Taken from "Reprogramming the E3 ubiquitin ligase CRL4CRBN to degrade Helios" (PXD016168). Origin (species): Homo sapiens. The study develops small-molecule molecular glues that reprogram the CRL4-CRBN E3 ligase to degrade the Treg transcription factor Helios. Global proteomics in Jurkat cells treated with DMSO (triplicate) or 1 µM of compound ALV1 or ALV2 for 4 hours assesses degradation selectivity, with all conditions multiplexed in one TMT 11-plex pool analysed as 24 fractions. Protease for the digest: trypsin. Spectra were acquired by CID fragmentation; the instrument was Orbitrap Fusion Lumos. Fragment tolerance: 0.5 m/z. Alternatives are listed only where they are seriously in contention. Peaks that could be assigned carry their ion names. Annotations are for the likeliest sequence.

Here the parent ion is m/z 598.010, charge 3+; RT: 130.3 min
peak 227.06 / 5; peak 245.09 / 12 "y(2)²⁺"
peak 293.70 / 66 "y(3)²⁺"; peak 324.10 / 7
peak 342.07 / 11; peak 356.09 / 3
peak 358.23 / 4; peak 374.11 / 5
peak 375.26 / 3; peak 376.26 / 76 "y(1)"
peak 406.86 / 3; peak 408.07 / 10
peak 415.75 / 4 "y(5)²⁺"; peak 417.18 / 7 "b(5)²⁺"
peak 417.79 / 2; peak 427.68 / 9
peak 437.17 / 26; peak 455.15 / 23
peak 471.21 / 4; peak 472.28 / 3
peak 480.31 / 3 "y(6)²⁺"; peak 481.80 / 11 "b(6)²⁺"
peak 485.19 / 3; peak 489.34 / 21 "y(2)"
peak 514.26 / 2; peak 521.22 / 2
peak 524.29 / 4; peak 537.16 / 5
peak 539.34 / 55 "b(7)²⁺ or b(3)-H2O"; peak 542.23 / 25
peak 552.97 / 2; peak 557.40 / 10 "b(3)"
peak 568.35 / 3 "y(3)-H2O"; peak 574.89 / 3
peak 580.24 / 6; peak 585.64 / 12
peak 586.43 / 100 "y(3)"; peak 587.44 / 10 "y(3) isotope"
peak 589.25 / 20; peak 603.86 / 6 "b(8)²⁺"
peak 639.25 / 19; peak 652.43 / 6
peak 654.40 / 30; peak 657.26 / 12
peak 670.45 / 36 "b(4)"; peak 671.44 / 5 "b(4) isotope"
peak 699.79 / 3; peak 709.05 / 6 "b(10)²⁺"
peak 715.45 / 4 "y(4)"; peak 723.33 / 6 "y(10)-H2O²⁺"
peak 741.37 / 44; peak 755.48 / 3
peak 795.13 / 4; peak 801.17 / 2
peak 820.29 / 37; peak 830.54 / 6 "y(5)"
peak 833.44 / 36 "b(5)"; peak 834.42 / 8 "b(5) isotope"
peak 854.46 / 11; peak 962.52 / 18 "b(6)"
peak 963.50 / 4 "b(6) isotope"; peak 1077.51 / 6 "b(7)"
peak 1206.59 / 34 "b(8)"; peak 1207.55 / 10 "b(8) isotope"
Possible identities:
1. (+229.16)-VEVLYEDEPLK(+229.16), 99%
Monoisotopic mass: 1791.0072 Da
Bonds covered: 8 of 10
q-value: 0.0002
From protein: Polycomb group RING finger protein 2 (PCGF2, P35227)
Taxon: Homo sapiens